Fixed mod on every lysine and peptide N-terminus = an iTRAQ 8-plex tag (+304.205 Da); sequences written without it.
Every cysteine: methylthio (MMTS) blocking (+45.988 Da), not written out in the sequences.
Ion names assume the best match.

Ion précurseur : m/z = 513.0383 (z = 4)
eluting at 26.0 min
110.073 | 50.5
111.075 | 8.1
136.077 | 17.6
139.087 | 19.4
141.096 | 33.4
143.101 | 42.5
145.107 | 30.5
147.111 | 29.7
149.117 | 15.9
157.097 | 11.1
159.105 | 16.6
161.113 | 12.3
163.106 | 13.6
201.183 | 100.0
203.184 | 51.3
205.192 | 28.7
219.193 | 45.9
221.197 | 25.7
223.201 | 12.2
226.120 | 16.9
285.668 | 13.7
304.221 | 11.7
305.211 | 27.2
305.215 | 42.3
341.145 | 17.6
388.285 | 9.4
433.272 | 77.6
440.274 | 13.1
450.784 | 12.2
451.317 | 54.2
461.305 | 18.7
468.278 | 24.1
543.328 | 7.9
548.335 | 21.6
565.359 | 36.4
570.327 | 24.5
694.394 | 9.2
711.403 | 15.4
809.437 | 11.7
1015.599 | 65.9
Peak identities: 451.32 is y1 | 565.36 is y2 | 694.39 is y3 | 809.44 is y4 | 468.28 is b1 | 450.78 is b2^2+ | 1015.60 is b3 | 548.34 is y2-NH3 | 440.27 is a1 | 341.15 is int DPQ | 136.08 is imm(Y) | 305.21 is whole tag
Top candidate: YKDPQDENK
P(correct): 0.99
PTMs: only the fixed ones; Calculated monoisotopic mass: 2048.1306 Da; Share of listed intensity explained: 28%; Order not shown by the fragments: P4-Q5

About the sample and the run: The sample under study is from Homo sapiens. Sample conditions: strain: Calu-3; material: cells. Proteins were cut into peptides with trypsin. Run on TripleTOF 5600.